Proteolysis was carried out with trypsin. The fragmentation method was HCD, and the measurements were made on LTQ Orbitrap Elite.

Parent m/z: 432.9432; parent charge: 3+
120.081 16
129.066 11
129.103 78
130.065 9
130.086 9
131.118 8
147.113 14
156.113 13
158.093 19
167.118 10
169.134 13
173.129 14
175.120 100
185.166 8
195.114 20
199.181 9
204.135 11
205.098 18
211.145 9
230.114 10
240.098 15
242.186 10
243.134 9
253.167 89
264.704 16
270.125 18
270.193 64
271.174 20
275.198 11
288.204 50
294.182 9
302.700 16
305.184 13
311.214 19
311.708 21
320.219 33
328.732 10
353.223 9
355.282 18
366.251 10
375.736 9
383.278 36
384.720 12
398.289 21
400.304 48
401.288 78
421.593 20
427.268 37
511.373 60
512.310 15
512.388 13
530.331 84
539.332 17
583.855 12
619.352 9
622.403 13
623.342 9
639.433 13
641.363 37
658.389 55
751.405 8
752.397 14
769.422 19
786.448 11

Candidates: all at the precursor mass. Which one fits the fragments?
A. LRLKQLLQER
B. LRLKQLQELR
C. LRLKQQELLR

Candidate C: LRLKQQELLR.

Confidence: almost certain
Assignments:
158.093,y1-NH3
175.120,y1
242.186,internal LK
243.134,internal EL
253.167,b2-NH3
270.193,b2
271.174,y2-NH3
288.204,y2
311.214,b5-H2O++
311.708,b5-NH3++
320.219,b5++
355.282,a3
366.251,b3-NH3
375.736,b6-NH3++
383.278,b3
384.720,y6-H2O++
398.289,internal RLK
401.288,y3
427.268,precursor-NH3+++
511.373,b4
530.331,y4
583.855,y9-NH3++
622.403,b5-NH3
639.433,b5
641.363,y5-NH3
658.389,y5
769.422,y6-NH3
786.448,y6